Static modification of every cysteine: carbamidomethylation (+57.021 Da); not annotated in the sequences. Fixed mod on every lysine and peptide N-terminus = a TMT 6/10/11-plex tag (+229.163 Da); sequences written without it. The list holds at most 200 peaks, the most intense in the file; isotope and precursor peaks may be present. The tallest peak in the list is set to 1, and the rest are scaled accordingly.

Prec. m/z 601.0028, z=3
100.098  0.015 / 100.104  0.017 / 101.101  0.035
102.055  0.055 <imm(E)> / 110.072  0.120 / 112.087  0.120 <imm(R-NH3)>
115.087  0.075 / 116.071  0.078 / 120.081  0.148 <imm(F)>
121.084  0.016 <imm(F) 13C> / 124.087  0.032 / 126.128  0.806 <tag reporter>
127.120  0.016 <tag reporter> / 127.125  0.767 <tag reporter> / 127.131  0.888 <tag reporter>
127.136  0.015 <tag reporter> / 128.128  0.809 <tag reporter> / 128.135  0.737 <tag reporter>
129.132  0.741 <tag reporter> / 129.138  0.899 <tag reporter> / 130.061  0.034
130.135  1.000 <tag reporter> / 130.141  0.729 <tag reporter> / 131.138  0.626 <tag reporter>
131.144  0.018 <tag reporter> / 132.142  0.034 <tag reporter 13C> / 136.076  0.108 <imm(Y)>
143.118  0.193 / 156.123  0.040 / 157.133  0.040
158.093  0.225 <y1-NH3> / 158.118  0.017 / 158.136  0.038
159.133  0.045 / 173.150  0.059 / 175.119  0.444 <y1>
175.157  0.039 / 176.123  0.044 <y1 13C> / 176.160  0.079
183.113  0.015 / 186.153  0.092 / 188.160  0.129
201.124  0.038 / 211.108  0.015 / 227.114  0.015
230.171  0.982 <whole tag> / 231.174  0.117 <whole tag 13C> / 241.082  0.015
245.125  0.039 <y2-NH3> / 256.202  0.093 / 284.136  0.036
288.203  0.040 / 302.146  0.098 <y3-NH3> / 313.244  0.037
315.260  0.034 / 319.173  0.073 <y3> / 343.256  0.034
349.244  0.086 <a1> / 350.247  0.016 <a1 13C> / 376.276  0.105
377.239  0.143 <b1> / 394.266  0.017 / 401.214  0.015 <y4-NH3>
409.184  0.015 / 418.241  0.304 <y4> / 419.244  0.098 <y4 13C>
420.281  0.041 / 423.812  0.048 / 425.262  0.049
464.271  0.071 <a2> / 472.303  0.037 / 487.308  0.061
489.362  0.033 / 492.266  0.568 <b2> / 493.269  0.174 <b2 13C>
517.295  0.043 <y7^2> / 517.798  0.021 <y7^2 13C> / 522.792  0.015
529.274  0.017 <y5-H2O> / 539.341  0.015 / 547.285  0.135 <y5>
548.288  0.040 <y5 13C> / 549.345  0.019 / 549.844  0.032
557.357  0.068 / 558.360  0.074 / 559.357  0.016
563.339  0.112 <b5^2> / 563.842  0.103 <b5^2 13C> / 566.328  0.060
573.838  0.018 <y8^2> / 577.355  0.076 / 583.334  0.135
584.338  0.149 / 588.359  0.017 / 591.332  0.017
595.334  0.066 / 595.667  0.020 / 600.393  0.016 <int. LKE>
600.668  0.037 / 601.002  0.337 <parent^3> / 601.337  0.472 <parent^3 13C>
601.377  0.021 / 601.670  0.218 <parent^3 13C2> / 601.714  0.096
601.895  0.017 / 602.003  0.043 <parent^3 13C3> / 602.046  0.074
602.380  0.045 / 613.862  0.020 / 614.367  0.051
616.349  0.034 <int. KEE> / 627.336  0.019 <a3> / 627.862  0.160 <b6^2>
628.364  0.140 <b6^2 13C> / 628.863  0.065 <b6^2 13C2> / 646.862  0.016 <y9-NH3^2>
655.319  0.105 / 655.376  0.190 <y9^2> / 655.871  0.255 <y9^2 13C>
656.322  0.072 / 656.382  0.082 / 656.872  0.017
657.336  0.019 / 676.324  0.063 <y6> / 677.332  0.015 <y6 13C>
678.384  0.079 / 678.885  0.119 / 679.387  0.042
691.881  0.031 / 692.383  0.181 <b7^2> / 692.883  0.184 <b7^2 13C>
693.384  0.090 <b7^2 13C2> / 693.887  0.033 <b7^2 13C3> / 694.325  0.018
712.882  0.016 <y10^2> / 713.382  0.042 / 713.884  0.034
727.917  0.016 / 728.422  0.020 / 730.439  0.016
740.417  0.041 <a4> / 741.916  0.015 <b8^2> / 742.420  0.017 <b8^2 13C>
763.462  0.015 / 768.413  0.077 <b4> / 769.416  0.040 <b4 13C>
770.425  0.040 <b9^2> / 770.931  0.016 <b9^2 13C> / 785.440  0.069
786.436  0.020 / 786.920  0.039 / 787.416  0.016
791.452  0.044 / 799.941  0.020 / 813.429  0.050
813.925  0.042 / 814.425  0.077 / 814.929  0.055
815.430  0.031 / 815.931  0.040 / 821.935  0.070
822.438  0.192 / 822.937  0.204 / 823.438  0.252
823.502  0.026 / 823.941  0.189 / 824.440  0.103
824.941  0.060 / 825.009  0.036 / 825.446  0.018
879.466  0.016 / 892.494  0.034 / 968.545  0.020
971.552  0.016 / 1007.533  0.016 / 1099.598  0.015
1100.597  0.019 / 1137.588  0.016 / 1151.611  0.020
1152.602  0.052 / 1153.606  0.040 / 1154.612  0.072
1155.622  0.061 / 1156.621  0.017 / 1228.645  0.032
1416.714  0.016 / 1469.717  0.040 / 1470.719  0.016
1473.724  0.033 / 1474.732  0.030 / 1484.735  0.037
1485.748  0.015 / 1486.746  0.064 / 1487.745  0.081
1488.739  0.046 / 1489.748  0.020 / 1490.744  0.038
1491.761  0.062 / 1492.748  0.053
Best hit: FDYLKEEVGSR (prob. 99%)
Explained intensity: 70%
Cleavages seen: 10 of 10
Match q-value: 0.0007
Measured neutral mass: 1799.987 Da

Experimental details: Species: Mus musculus. Sample conditions: strain: C57BL/6 background; material: tibialis anterior muscle; health: mixed: healthy and Duchenne muscular dystrophy models; time: 80 weeks of age; multiplexed genotypes: wild type, mdx, mdx52 (3 mice each); fraction: IEF fraction 60. Peptides were produced with trypsin as the protease. The instrument in this experiment was Q Exactive; ions were fragmented by HCD.